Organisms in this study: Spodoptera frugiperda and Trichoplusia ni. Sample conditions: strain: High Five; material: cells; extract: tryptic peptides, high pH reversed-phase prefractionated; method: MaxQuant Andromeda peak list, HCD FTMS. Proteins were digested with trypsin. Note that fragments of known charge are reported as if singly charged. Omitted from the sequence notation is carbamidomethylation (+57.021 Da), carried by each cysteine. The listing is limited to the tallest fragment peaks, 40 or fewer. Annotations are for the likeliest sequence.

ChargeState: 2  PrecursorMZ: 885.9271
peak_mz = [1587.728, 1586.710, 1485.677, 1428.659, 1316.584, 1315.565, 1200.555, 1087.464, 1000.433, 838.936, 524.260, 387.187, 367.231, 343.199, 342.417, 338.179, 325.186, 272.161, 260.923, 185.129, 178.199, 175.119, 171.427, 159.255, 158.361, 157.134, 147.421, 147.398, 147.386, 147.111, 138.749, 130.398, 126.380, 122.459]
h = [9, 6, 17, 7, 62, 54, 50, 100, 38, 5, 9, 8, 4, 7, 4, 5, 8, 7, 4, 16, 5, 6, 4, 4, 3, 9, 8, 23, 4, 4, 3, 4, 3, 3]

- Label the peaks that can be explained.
  175.119 y1; 338.179 y2; 524.260 y3; 1000.433 y7; 1087.464 y8; 1200.555 y9; 1315.565 y10; 1428.659 y11; 1485.677 y12; 1586.710 y13; 185.129 b2; 343.199 b4; 325.186 b4-H2O; 157.134 a2; 272.161 internal LTG; 387.187 internal TGID

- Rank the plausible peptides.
  ALTGIDLSSCTQWYR (0.99)

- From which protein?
  Cell division cycle and apoptosis regulator protein 1 (LOC118268117, A0A9R0D306, Spodoptera frugiperda), residues 432 to 446 (not unique: other genes encoding it, 2).

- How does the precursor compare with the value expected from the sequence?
  The error is -0.6 ppm relative to the theoretical m/z of 885.9276.